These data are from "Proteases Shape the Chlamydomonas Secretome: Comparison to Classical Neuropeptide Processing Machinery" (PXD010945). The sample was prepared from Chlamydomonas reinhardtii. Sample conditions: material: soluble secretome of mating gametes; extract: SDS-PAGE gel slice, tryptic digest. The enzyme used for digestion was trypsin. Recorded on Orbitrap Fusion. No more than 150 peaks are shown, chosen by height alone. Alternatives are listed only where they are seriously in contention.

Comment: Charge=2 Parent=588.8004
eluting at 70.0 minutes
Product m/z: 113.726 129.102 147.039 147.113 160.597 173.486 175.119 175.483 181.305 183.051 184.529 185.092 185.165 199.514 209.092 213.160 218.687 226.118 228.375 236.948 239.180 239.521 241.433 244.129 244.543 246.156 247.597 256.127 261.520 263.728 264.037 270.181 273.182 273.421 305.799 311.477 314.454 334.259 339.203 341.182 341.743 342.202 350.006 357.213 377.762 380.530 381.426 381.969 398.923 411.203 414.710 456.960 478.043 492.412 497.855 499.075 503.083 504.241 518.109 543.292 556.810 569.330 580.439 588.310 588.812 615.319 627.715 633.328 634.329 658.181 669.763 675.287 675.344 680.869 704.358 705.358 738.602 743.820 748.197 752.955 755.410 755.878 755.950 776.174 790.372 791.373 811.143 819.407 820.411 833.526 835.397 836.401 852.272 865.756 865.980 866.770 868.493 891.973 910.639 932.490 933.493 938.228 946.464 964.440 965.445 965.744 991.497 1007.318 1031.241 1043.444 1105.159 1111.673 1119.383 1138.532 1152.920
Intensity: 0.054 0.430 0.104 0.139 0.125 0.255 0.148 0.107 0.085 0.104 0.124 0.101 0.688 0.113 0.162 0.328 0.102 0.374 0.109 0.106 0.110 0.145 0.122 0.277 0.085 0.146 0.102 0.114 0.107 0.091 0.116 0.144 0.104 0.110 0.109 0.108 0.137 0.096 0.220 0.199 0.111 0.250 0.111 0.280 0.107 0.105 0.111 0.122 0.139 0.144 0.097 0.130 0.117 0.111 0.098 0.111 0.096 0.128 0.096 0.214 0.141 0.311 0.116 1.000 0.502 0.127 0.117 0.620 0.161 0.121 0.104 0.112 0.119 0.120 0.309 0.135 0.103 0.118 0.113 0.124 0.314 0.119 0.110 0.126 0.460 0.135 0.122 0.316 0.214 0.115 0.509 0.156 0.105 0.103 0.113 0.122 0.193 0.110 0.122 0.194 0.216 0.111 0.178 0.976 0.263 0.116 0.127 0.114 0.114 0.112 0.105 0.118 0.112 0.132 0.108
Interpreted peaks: y1 = 175.119; y2 = 246.156; y4 = 504.241; y6 = 704.358; y7 = 835.397; y8 = 964.440; b2 = 213.160; b3 = 342.202; a2 = 185.165; y6 M+1 = 705.358; y7 M+1 = 836.401; y8 M+1 = 965.445
Candidates:
* VLEMSLEEAR (99%)
Modifications: none
Elemental formula: C49H85N13O18S
Calculated mass: 1175.5856 Da
Matched intensity: 20%
Bonds covered: 6 of 9
Observed mass: 1175.586 Da